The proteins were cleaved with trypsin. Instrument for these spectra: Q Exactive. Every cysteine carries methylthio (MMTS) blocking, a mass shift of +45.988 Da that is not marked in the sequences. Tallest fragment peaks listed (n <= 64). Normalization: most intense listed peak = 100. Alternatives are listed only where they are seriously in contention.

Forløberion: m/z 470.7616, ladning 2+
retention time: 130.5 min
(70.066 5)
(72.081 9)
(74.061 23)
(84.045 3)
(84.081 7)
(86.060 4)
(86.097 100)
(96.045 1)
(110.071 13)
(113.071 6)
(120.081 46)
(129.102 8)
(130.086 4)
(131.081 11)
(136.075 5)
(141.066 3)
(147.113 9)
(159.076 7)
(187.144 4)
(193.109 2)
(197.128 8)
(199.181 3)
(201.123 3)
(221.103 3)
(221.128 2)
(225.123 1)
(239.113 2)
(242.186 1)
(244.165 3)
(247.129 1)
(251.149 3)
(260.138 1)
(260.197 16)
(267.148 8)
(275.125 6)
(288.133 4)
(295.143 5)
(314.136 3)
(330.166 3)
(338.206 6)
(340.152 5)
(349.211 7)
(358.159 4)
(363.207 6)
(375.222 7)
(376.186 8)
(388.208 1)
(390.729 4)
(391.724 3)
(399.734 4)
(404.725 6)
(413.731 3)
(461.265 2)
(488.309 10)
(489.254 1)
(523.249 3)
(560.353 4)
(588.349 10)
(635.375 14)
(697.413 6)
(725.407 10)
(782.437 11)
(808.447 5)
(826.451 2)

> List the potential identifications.
GTFFLDLK
Conf.: very strong
Alternatives: none

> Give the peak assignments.
147.11,y1 +K
260.20,y2 +L
375.22,y3 +D
488.31,y4 +L
635.38,y5 +F
782.44,y6 +F
391.72,y6²⁺
159.08,b2 +GT
129.10,y1-H2O
130.09,y1-NH3
242.19,y2-H2O
141.07,b2-H2O
288.13,b3-H2O
131.08,a2
267.15,int(FF-CO)
295.14,int(FF)
376.19,int(FLD)
74.06,immonium T
84.08,immonium K-NH3
86.10,immonium L/I
120.08,immonium F

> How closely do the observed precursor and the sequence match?
That is an error of +2.2 ppm, since the calculated m/z is 470.7606.

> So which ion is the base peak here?
m/z 86.097 corresponds to immonium L/I, i.e. the immonium ion of leucine or isoleucine.